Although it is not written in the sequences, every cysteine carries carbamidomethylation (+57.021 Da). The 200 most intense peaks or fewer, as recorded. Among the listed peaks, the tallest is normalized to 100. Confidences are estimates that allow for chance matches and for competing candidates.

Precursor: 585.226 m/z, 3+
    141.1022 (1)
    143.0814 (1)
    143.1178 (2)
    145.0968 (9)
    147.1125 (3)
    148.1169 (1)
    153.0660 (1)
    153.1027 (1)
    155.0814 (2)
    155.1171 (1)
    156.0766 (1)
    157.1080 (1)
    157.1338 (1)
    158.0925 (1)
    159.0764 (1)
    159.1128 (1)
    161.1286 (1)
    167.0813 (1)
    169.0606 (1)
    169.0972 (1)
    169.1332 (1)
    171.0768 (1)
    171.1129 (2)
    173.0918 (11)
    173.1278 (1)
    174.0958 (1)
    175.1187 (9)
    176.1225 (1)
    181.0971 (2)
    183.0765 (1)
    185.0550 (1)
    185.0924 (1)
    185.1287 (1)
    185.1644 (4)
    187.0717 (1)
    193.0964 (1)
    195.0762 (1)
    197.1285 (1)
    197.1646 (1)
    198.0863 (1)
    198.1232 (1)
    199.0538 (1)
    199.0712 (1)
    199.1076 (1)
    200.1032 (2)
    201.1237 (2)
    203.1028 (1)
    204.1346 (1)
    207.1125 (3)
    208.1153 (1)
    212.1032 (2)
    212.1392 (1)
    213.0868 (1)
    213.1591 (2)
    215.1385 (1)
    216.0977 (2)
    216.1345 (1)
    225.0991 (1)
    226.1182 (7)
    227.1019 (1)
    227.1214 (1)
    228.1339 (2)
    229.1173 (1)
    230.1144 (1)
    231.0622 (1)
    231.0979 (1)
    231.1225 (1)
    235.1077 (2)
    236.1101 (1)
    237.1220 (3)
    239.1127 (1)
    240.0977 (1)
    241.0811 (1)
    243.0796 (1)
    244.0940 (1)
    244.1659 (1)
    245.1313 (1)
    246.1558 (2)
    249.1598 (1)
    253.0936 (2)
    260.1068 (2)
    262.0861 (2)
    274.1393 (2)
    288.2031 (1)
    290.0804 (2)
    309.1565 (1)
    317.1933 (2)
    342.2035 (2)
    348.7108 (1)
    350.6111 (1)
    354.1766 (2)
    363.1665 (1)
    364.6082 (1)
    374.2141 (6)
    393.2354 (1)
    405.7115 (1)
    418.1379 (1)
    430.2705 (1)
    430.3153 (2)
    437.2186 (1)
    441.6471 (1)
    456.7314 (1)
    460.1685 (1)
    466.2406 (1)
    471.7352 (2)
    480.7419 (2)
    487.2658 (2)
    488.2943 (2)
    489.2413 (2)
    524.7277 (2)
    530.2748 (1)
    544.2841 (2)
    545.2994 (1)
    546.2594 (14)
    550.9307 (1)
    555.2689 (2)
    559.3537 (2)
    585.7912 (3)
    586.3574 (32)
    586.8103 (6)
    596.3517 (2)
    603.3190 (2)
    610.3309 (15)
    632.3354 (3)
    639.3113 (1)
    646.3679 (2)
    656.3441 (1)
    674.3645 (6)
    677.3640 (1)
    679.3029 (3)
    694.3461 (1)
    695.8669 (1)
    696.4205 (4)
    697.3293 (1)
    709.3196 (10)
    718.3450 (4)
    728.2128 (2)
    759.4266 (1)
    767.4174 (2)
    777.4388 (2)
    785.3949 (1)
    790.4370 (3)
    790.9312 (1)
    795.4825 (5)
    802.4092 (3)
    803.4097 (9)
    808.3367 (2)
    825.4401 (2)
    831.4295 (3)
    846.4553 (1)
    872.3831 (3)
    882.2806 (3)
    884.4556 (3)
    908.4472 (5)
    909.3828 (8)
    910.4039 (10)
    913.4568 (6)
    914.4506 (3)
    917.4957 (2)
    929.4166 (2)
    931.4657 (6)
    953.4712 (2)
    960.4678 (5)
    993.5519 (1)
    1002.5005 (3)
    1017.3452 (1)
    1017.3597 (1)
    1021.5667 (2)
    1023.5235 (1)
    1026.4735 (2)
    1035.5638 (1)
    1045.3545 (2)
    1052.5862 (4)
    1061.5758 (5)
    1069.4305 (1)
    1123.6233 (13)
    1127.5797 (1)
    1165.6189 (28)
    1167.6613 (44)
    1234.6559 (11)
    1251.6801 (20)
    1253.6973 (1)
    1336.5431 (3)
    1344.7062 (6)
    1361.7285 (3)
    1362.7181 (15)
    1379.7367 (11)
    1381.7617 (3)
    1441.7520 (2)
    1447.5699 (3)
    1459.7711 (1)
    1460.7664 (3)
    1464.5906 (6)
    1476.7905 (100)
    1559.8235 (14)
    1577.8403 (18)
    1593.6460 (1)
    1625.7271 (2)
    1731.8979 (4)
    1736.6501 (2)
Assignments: -
Peptide: unknown
Neutral mass: 1752.656 Da

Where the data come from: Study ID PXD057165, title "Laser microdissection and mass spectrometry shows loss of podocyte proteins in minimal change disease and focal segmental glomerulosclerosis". Sample: Homo sapiens. Recorded for this sample: material: kidney glomeruli (laser-microdissected, FFPE biopsy); clinical group: membranous nephropathy. Cleavage enzyme: trypsin. MS/MS acquired on Q Exactive.